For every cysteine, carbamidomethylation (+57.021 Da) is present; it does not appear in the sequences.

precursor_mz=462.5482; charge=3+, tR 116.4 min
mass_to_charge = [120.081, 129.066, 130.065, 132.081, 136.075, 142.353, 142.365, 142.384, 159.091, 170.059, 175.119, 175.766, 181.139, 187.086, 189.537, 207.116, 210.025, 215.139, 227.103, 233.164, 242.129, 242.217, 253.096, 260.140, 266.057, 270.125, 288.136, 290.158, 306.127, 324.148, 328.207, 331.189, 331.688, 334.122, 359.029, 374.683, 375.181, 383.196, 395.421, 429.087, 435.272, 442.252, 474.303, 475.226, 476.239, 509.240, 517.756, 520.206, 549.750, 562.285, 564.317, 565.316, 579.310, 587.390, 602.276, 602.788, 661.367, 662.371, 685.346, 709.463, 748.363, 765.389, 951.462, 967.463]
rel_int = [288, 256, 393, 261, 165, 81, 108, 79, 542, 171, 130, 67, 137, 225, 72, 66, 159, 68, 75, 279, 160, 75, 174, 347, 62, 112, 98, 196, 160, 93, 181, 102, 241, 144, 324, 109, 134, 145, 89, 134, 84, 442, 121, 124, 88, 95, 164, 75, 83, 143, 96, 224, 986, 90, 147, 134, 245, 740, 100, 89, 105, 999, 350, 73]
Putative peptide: TWM(+15.99)WWHNFR(+6.02) (highly likely, 95%)
Modified residues: oxidation on M3 and a heavy SILAC label on R9
Calculated monoisotopic mass: 1384.6231 Da
Error: -0.2 ppm
Share of listed intensity explained: 47%
Backbone bonds with an ion: 7 of 8
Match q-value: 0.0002
Source protein: Protein arginine N-methyltransferase 5 (PRMT5, O14744)
Protein's organism: Homo sapiens
Order not shown by the fragments: T1-W2
Explained peaks:
F immonium 120.081
W immonium 159.091
y1 181.139
a2 260.140
b2-H2O 270.125
b2 288.136
y4++ 290.158
int(WM(+15.99)-CO) 306.127
int(WH) 324.148
y2 328.207
int(WM(+15.99)) 334.122
y5-NH3++ 374.683
y5++ 383.196
y3 442.252
y6++ 476.239
y7-CH4SO++ 517.756
y7++ 549.750
y4-NH3 562.285
y4 579.310
y5-NH3 748.363
y5 765.389
y6 951.462

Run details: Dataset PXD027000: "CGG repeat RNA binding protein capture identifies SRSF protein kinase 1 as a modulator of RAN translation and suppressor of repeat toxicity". Source organism: Homo sapiens. The sample: strain: HEK293T; material: cells; extract: FLAG pull-down of PP7-tagged RNA. Digestion protease: trypsin. Instrument: Orbitrap Fusion, HCD.